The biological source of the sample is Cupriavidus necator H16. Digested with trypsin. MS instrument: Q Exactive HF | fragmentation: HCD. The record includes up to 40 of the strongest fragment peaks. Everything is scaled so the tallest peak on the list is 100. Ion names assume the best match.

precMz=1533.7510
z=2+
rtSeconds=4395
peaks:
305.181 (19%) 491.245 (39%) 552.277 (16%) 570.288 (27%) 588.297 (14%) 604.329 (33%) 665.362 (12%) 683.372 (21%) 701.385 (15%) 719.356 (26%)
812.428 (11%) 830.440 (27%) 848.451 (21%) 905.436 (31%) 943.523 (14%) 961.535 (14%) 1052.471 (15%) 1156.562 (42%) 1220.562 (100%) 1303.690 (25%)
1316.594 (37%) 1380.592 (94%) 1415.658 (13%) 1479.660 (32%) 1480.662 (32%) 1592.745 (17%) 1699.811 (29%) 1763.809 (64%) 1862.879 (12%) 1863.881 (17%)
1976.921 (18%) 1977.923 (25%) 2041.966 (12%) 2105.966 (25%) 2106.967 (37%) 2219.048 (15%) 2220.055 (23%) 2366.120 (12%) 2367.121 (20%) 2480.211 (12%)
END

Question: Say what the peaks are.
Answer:
y_3 +SAK	305.181
y_5 +GE	491.245
y_6 +L	604.329
y_7 +D	719.356
y_8 +W	905.436
y_9 +M(ox)	1052.471
y_11 +PA	1220.562
y_12 +C(cam)	1380.592
y_13 +V	1479.660
y_14 +L	1592.745
y_16 +GN	1763.809
y_17 +V	1862.879
y_18 +N	1976.921
y_19 +E	2105.966
y_20 +I	2219.048
y_21 +F	2366.120
b_7	588.297
b_8 +L	701.385
b_9 +F	848.451
b_10 +I	961.535
b_13 +ENV	1303.690
y_11-CH4SO	1156.562
y_12-CH4SO	1316.594
y_13-CH4SO	1415.658
y_16-CH4SO	1699.811
y_19-CH4SO	2041.966
b_7-H2O	570.288
b_8-H2O	683.372
b_9-H2O	830.440
b_10-H2O	943.523
y_13 isotope	1480.662
y_17 isotope	1863.881
y_18 isotope	1977.923
y_19 isotope	2106.967
y_20 isotope	2220.055
y_21 isotope	2367.121

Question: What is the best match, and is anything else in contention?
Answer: SSGIGSVLFIENVGNLVC(cam)PAM(ox)WDLGESAK
Reliability: 0.99

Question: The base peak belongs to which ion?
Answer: The m/z 1220.562 peak is y_11, meaning the last 11 residues (PAMWDLGESAK), charge 1+.

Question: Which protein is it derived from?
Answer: Hydrogenase maturation factor HypB (hypB, P31902), residues 214 to 242.